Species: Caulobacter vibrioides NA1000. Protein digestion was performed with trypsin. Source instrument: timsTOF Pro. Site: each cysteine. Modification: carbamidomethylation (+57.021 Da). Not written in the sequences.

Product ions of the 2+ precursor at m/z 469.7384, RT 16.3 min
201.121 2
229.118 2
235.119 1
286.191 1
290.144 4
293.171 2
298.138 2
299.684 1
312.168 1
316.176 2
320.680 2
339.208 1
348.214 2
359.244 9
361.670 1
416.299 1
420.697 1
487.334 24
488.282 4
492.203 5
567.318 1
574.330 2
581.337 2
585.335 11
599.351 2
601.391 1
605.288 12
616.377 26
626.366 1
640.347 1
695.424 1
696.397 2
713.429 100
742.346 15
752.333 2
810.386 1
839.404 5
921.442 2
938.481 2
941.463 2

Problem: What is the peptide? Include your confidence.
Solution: {"VPHLSDDR": "confident"}

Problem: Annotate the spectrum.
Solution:
  290.144 y2
  316.176 b3-18
  492.203 y4
  605.288 y5
  742.346 y6
  839.404 y7

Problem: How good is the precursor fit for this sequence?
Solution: Theoretical m/z 469.7381; mass error +0.5 ppm.

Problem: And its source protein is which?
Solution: Histidine ammonia-lyase (hutH, B8H2S1), residues 476 to 483.

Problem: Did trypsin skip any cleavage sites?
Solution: None present.